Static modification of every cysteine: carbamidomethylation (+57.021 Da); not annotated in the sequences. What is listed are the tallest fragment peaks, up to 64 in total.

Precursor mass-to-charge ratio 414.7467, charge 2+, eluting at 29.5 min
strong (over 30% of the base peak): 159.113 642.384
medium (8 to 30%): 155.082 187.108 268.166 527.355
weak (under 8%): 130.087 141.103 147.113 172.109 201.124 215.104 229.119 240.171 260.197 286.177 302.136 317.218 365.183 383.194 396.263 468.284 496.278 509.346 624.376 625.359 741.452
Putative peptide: SVDLPGLK - very high, 99%
Modified residues: none; Monoisotopic mass: 827.4753 Da; Bonds covered: 6 of 7; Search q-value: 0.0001; Protein match: Tenascin (Tnc, Q80YX1); Protein positions: 1219-1226; Residues whose order the peaks leave open: L4-P5
Assigned peaks:
  147.113 y1
  260.197 y2
  317.218 y3
  527.355 y5
  642.384 y6
  741.452 y7
  187.108 b2
  302.136 b3
  130.087 y1-NH3
  396.263 y4-H2O
  624.376 y6-H2O
  625.359 y6-NH3
  159.113 a2
  155.082 int. PG
  201.124 int. DL-CO
  215.104 int. VD
  229.119 int. DL
  268.166 int. LPG
  383.194 int. DLPG

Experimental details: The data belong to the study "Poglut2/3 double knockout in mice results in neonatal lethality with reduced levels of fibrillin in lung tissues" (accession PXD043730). Sampled organism(s): Mus musculus. Proteins were proteolysed with trypsin. Recorded with HCD fragmentation (instrument: Q Exactive).